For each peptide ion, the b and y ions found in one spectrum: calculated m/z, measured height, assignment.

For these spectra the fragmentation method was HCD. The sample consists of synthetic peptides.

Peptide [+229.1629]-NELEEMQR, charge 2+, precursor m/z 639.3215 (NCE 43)
picco 175.119: 100 "y(1)+"
picco 303.178: 13 "y(2)+"
picco 344.213: 38 "b(1)+"
picco 434.218: 44 "y(3)+"
picco 473.256: 87 "b(2)+"
picco 563.261: 32 "y(4)+"
picco 586.340: 52 "b(3)+"
picco 692.303: 10 "y(5)+"
picco 715.382: 82 "b(4)+"
picco 805.387: 24 "y(6)+"
picco 844.425: 69 "b(5)+"
picco 934.430: 11 "y(7)+"
picco 975.465: 9 "b(6)+"

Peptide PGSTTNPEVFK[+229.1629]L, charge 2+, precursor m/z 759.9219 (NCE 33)
picco 155.081: 8 "b(2)+"
picco 242.114: 12 "b(3)+"
picco 343.161: 6 "b(4)+"
picco 444.209: 7 "b(5)+"
picco 481.300: 7 "y(6)++"
picco 489.360: 17 "y(2)+"
picco 558.252: 17 "b(6)+"
picco 636.428: 32 "y(3)+"
picco 655.305: 1 "b(7)+"
picco 694.375: 4 "b(11)++"
picco 735.497: 18 "y(4)+"
picco 784.347: 2 "b(8)+"
picco 864.539: 9 "y(5)+"
picco 883.416: 2 "b(9)+"
picco 961.592: 100 "y(6)+"
picco 1075.635: 15 "y(7)+"
picco 1176.683: 7 "y(8)+"
picco 1277.730: 2 "y(9)+"
picco 1421.784: 1 "y(11)+"

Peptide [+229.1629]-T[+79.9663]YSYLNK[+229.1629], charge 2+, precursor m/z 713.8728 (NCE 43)
picco 376.276: 95 "y(1)+"
picco 411.184: 21 "b(1)+"
picco 490.319: 100 "y(2)+"
picco 603.403: 55 "y(3)+"
picco 766.466: 24 "y(4)+"
picco 853.498: 23 "y(5)+"
picco 1016.561: 15 "y(6)+"

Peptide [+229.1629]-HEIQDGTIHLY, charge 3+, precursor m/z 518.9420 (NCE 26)
picco 182.081: 10 "y(1)+"
picco 184.118: 2 "b(1)++"
picco 248.639: 24 "b(2)++"
picco 295.165: 15 "y(2)+"
picco 305.182: 29 "b(3)++"
picco 367.229: 22 "b(1)+"
picco 369.211: 48 "b(4)++"
picco 426.724: 28 "b(5)++"
picco 432.224: 27 "y(3)+"
picco 455.235: 9 "b(6)++"
picco 473.735: 10 "y(8)++"
picco 496.272: 100 "b(2)+"
picco 505.759: 16 "b(7)++"
picco 545.308: 12 "y(4)+"
picco 562.301: 5 "b(8)++"
picco 609.356: 81 "b(3)+"
picco 630.830: 30 "b(9)++"
picco 646.356: 7 "y(5)+"
picco 687.372: 6 "b(10)++"
picco 703.377: 27 "y(6)+"
picco 737.414: 7 "b(4)+"
picco 818.404: 76 "y(7)+"
picco 852.441: 3 "b(5)+"
picco 909.463: 3 "b(6)+"
picco 946.463: 32 "y(8)+"
picco 1010.510: 9 "b(7)+"
picco 1123.594: 15 "b(8)+"

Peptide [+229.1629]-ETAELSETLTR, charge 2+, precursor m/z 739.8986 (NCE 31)
picco 175.119: 92 "y(1)+"
picco 276.167: 14 "y(2)+"
picco 359.213: 93 "b(1)+"
picco 389.251: 8 "y(3)+"
picco 460.260: 34 "b(2)+"
picco 490.298: 97 "y(4)+"
picco 531.298: 37 "b(3)+"
picco 660.340: 90 "b(4)+"
picco 706.373: 34 "y(6)+"
picco 773.424: 70 "b(5)+"
picco 819.457: 71 "y(7)+"
picco 860.456: 34 "b(6)+"
picco 948.500: 34 "y(8)+"
picco 989.499: 88 "b(7)+"
picco 1019.537: 46 "y(9)+"
picco 1090.547: 60 "b(8)+"
picco 1120.584: 100 "y(10)+"
picco 1203.631: 19 "b(9)+"
picco 1304.678: 37 "b(10)+"

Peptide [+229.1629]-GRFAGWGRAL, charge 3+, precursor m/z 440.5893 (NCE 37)
picco 132.102: 36 "y(1)+"
picco 203.139: 22 "y(2)+"
picco 222.150: 64 "b(2)++"
picco 287.192: 10 "b(1)+"
picco 295.684: 6 "b(3)++"
picco 301.674: 5 "y(5)++"
picco 330.185: 2 "y(6)++"
picco 331.203: 5 "b(4)++"
picco 359.240: 2 "y(3)+"
picco 359.714: 17 "b(5)++"
picco 416.262: 93 "y(4)+"
picco 443.293: 2 "b(2)+"
picco 452.753: 22 "b(6)++"
picco 481.264: 50 "b(7)++"
picco 602.341: 42 "y(5)+"
picco 659.362: 100 "y(6)+"
picco 718.420: 3 "b(5)+"
picco 730.399: 36 "y(7)+"
picco 877.468: 18 "y(8)+"
picco 961.521: 5 "b(7)+"

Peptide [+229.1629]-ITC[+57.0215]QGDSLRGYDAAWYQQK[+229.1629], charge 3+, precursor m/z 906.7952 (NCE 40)
picco 343.254: 73 "b(1)+"
picco 376.276: 100 "y(1)+"
picco 444.302: 32 "b(2)+"
picco 504.334: 56 "y(2)+"
picco 604.333: 22 "b(3)+"
picco 630.832: 9 "b(9)++"
picco 632.393: 46 "y(3)+"
picco 659.343: 5 "b(10)++"
picco 732.391: 21 "b(4)+"
picco 740.874: 4 "b(11)++"
picco 789.413: 12 "b(5)+"
picco 795.456: 46 "y(4)+"
picco 798.388: 60 "b(12)++"
picco 833.906: 13 "b(13)++"
picco 869.425: 18 "b(14)++"
picco 904.440: 71 "b(6)+"
picco 907.973: 25 "y(13)++"
picco 962.465: 12 "b(15)++"
picco 981.536: 24 "y(5)+"
picco 991.472: 28 "b(7)+"
picco 1052.573: 15 "y(6)+"
picco 1104.556: 16 "b(8)+"
picco 1108.026: 4 "b(17)++"
picco 1123.610: 31 "y(7)+"
picco 1188.566: 5 "y(18)++"
picco 1238.637: 7 "y(8)+"
picco 1458.721: 9 "y(10)+"
picco 1595.769: 9 "b(12)+"

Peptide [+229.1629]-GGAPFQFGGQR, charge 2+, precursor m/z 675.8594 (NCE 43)
picco 175.119: 53 "y(1)+"
picco 287.192: 18 "b(1)+"
picco 303.178: 5 "y(2)+"
picco 344.213: 45 "b(2)+"
picco 415.250: 100 "b(3)+"
picco 417.220: 10 "y(4)+"
picco 504.257: 2 "y(9)++"
picco 512.303: 8 "b(4)+"
picco 564.289: 7 "y(5)+"
picco 659.371: 20 "b(5)+"
picco 692.347: 3 "y(6)+"
picco 787.430: 13 "b(6)+"
picco 839.416: 3 "y(7)+"
picco 934.498: 2 "b(7)+"
picco 936.469: 10 "y(8)+"
picco 991.520: 1 "b(8)+"
picco 1007.506: 2 "y(9)+"
picco 1064.527: 2 "y(10)+"

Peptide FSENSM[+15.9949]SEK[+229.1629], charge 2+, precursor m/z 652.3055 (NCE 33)
picco 235.108: 19 "b(2)+"
picco 364.150: 5 "b(3)+"
picco 370.197: 5 "y(4)++"
picco 376.276: 60 "y(1)+"
picco 413.713: 5 "y(5)++"
picco 470.734: 7 "y(6)++"
picco 478.193: 7 "b(4)+"
picco 505.318: 39 "y(2)+"
picco 565.225: 5 "b(5)+"
picco 578.771: 5 "y(8)++"
picco 592.350: 100 "y(3)+"
picco 739.386: 29 "y(4)+"
picco 826.418: 28 "y(5)+"
picco 940.461: 14 "y(6)+"
picco 1069.503: 3 "y(7)+"

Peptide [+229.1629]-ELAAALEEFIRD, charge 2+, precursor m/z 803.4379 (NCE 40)
picco 290.146: 13 "y(2)+"
picco 359.213: 100 "b(1)+"
picco 403.230: 8 "y(3)+"
picco 472.297: 43 "b(2)+"
picco 543.334: 38 "b(3)+"
picco 550.298: 19 "y(4)+"
picco 614.371: 40 "b(4)+"
picco 679.341: 18 "y(5)+"
picco 685.408: 65 "b(5)+"
picco 798.492: 20 "b(6)+"
picco 808.384: 3 "y(6)+"
picco 921.468: 3 "y(7)+"
picco 927.535: 13 "b(7)+"
picco 992.505: 4 "y(8)+"
picco 1056.578: 11 "b(8)+"
picco 1063.542: 4 "y(9)+"
picco 1134.579: 6 "y(10)+"
picco 1247.663: 5 "y(11)+"

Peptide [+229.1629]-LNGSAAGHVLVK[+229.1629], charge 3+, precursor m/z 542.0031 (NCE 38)
picco 343.254: 5 "b(1)+"
picco 376.276: 51 "y(1)+"
picco 412.781: 2 "y(5)++"
picco 457.297: 3 "b(2)+"
picco 469.256: 60 "b(8)++"
picco 475.344: 50 "y(2)+"
picco 514.319: 2 "b(3)+"
picco 518.790: 12 "b(9)++"
picco 575.333: 5 "b(10)++"
picco 588.428: 82 "y(3)+"
picco 601.351: 11 "b(4)+"
picco 672.388: 19 "b(5)+"
picco 687.497: 34 "y(4)+"
picco 743.425: 26 "b(6)+"
picco 800.446: 100 "b(7)+"
picco 881.577: 2 "y(6)+"
picco 937.505: 4 "b(8)+"

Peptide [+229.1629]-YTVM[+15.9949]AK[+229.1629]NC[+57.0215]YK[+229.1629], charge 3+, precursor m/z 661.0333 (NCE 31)
picco 376.276: 60 "y(1)+"
picco 393.234: 80 "b(1)+"
picco 494.281: 40 "b(2)+"
picco 539.339: 40 "y(2)+"
picco 584.844: 40 "b(6)++"
picco 585.839: 40 "y(5)++"
picco 593.350: 40 "b(3)+"
picco 621.357: 60 "y(6)++"
picco 641.865: 40 "b(7)++"
picco 694.875: 40 "y(7)++"
picco 744.409: 40 "y(8)++"
picco 794.933: 100 "y(9)++"
picco 803.412: 20 "b(9)++"
picco 813.413: 60 "y(4)+"